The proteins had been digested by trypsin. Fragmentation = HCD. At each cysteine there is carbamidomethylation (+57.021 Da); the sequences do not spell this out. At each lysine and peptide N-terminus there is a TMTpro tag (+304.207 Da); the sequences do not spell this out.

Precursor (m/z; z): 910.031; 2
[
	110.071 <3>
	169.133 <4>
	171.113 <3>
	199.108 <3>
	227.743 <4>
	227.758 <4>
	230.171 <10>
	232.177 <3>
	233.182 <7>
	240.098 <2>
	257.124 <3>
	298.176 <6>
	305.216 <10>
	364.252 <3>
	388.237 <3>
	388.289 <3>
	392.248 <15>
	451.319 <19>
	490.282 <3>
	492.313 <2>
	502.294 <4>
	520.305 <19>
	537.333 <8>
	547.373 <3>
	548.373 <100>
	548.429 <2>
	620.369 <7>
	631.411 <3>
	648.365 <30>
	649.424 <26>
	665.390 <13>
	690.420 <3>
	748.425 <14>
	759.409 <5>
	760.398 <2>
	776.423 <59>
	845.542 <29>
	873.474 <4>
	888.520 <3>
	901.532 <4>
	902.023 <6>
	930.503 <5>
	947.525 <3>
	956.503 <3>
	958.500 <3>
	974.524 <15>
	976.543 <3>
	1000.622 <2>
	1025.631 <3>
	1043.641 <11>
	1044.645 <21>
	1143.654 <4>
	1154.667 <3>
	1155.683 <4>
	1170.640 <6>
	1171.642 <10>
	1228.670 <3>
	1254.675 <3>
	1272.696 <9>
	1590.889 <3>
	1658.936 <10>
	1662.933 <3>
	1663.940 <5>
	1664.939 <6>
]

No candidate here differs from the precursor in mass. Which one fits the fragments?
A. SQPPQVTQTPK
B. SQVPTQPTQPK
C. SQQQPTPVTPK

SQQQPTPVTPK, listed as C. Count the b and y ions that match: 6 for A, 5 for B and 12 for C.

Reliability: firm, 99%
Assignments: y2 548.37, b4 776.42, b3 648.37, y5 845.54, y3 649.42, b2 520.31, y1 451.32, b6 974.52, b1 392.25, a4 748.43, y7 1043.64, intact tag 305.22, a3 620.37, b8 1170.64, int. TPV 298.18, b5 873.47, b2-H2O 502.29, int. PT 199.11, y3-H2O 631.41, a1 364.25, b9-NH3 1254.68, int. PT-CO 171.11, y8-NH3 1154.67, y7-H2O 1025.63, int. QQ 257.12, a2 492.31